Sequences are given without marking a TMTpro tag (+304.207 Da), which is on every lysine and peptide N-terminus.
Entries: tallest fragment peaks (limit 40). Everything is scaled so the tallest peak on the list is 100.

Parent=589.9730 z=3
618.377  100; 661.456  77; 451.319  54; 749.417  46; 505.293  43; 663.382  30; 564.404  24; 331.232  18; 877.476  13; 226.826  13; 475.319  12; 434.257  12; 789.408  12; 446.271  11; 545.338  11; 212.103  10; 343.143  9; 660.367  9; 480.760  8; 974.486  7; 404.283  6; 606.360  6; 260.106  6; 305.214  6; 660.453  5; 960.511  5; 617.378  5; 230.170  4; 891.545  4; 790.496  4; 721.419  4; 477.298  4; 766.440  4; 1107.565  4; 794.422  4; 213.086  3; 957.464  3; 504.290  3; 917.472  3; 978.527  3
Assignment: VAMGMGQEDVSALR
Est. probability: 0.99
Calculated monoisotopic mass: 1766.8980 Da
Mass error: -0.5 ppm
Annotated peaks:
ion	m/z
cleaved tag	305.214
b1	404.283
y4	446.271
b2	475.319
y5	545.338
b3	606.360
y6	660.367
b4	663.382
y7	789.408
b5	794.422
y8	917.472
y9-NH3	957.464
y9	974.486
Looks chimeric with: EAIMQTEPLK, 3+, precursor 590.01. Ions: y1 451.319, b2 505.293, y2 564.404, b3 618.377, y3 661.456, b4 749.417, y4 790.496, b5 877.476, y5 891.545, b6 978.527, b7 1107.565

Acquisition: Proteins were proteolysed with trypsin. Spectra were acquired on Orbitrap Fusion Lumos.